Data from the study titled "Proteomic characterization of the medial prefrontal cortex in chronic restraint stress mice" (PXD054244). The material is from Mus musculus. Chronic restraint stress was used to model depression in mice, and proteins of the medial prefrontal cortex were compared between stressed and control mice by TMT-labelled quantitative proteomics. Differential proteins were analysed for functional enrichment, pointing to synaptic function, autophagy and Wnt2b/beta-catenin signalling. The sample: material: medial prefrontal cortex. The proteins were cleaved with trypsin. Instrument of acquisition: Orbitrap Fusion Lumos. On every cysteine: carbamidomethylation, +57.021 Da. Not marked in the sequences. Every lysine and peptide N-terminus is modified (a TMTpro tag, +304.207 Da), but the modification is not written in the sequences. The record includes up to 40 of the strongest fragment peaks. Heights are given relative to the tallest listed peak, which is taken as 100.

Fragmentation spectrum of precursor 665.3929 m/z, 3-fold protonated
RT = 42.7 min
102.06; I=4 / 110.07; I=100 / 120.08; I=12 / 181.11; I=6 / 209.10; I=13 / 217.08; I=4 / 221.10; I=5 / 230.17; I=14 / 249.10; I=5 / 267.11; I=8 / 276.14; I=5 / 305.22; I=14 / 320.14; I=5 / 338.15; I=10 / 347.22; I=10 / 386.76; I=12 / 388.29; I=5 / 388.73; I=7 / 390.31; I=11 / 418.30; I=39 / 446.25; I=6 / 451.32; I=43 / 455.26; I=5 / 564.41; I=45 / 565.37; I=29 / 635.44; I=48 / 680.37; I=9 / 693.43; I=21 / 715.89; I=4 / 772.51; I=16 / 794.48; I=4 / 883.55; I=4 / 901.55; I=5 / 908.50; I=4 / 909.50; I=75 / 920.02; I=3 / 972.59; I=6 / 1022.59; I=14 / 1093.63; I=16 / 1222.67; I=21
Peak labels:
* 110.07 = immonium H
* 909.50 = b5
* 635.44 = y3
* 564.41 = y2
* 451.32 = y1
* 418.30 = b1
* 565.37 = b2
* 693.43 = b3
* 1222.67 = b8
* 772.51 = y4
* 1093.63 = b7
* 1022.59 = b6
* 305.22 = cleaved tag
* 209.10 = internal-HA
* 386.76 = y4++
* 120.08 = immonium F
* 390.31 = a1
* 338.15 = internal-AEH
* 680.37 = b9++
* 267.11 = internal-EH
* 972.59 = y6
* 181.11 = internal-HA-CO
* 901.55 = y5
* 276.14 = internal-FQ
* 249.10 = internal-EH-H2O
* 320.14 = internal-AEH-H2O
* 794.48 = b4
* 102.06 = immonium E
* 217.08 = internal-TD
* 715.89 = b10++
Candidates: {"IFQTDIAEHALK": "secure"}
Molecular formula: C79[13C]14H150N18[15N]4O25 | Calculated monoisotopic mass: 1993.1494 Da | Precursor mass error: +3.8 ppm | Matched intensity: 90% | From protein: Arginine-hydroxylase NDUFAF5, mitochondrial (Ndufaf5, A2APY7) | Position in protein: 115-126 | Species: Mus musculus